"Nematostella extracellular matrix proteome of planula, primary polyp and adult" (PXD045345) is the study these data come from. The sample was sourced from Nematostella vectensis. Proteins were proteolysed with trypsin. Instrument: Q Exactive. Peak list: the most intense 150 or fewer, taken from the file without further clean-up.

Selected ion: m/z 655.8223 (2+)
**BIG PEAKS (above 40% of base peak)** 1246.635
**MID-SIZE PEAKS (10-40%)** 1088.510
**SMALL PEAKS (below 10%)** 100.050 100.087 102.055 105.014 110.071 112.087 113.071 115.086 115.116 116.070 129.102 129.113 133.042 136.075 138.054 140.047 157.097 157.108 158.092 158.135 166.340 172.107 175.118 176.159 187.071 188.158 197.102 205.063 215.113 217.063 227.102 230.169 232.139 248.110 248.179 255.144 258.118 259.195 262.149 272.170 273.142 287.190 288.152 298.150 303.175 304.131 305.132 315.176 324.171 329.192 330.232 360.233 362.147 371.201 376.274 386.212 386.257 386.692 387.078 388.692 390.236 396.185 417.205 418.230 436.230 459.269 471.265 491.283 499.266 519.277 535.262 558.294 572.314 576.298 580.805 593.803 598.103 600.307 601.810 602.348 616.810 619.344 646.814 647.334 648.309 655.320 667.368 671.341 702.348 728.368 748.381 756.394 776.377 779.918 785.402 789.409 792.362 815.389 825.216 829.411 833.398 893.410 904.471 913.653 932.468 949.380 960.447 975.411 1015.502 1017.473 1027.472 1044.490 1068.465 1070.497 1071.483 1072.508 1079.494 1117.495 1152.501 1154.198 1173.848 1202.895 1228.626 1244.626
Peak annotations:
175.12 → y1 +R
232.14 → y2 +G
535.26 → y5 +GVM(+15.99)
792.36 → y8 +GAQ(+0.98)
893.41 → y9 +T
287.19 → b1 +(+229.16)-G
418.23 → b2 +M
519.28 → b3 +T
576.30 → b4 +G
647.33 → b5 +A
776.38 → b6 +Q(+0.98)
833.40 → b7 +G
932.47 → b8 +V
1079.49 → b9 +M(+15.99)
157.11 → y1-H2O
158.09 → y1-NH3
215.11 → y2-NH3
315.18 → y3-CH4SO
362.15 → y3-NH3
471.27 → y5-CH4SO
600.31 → y6-CH4SO
671.34 → y7-CH4SO
728.37 → y8-CH4SO
829.41 → y9-CH4SO
960.45 → y10-CH4SO
558.29 → b4-H2O
815.39 → b7-H2O
1015.50 → b9-CH4SO
259.20 → a1
390.24 → a2
491.28 → a3
619.34 → a5
748.38 → a6
904.47 → a8
646.81 → parent-H2O++
112.09 → imm R-NH3
129.11 → imm R
230.17 → whole tag
Proposed sequence: (+229.16)-GMTGAQ(+0.98)GVM(+15.99)GR
Confidence: firm
Modified residues: a TMT 6/10/11-plex tag on the N-terminus, deamidation on Q6 and oxidation on M9
Chemical formula: C49[13C]4H92N15[15N]O18S2
Intensity explained: 30%
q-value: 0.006
Taxon: Nematostella vectensis
Observed mass: 1309.630 Da